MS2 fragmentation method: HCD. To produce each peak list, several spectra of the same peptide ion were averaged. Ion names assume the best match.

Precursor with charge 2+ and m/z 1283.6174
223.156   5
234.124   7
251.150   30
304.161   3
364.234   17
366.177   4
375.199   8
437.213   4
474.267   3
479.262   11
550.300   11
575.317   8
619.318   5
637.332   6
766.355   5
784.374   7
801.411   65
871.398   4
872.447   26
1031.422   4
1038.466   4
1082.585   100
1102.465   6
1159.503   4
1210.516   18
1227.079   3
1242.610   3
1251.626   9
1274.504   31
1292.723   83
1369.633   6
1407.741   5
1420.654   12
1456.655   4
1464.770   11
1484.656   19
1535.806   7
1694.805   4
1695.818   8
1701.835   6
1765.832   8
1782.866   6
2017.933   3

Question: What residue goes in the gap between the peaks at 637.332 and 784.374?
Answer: The observed gap, 147.042, agrees with the residue mass of methionine (M) with oxidation, 147.035.

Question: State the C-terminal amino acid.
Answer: That is arginine (R).

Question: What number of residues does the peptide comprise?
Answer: 24 residues in total.

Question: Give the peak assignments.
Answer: {"304.161": "y2+ +ER", "375.199": "y3+ +A", "474.267": "y4+ +V", "575.317": "y5+ +T", "801.411": "y7+ +PE", "872.447": "y8+ +A", "1082.585": "y10+ +PL", "1292.723": "y12+ +PI", "1407.741": "y13+ +D", "1464.770": "y14+ +G", "1535.806": "y15+ +A", "1782.866": "y17+ +SC(+57.02)", "1227.079": "y23++", "251.150": "b2+ +IH", "364.234": "b3+ +L", "479.262": "b4+ +D", "550.300": "b5+ +A", "637.332": "b6+ +S", "784.374": "b7+ +M(+15.99)", "871.398": "b8+ +S", "1031.422": "b9+ +C(+57.02)", "1102.465": "b10+ +A", "1274.504": "b12+ +GD", "1484.656": "b14+ +PI", "1694.805": "b16+ +PL", "1765.832": "b17+ +A", "619.318": "b6-H2O+", "766.355": "b7-H2O+", "1038.466": "b10-CH4SO+", "1210.516": "b12-CH4SO+", "1420.654": "b14-CH4SO+", "1701.835": "b17-CH4SO+", "223.156": "a2+", "1456.655": "a14+", "1251.626": "parent-CH4SO++", "366.177": "int(HLD)", "437.213": "int(HLDA)", "1695.818": "b16+ iso1"}

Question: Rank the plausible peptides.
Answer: IHLDASM(+15.99)SC(+57.02)AGDPIPLAPETVAER (prob. 99%)

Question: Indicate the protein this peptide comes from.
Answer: D-tagatose-1,6-bisphosphate aldolase subunit GatZ (gatZ, P0C8J8), residues 121 to 144.

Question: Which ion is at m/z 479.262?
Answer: The annotation at m/z 479.262 is b4+, which stands for the first 4 residues (IHLD), charge 1+.

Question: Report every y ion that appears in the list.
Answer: y2, y3, y4, y5, y7, y8, y10, y12, y13, y14, y15, y17 and y23.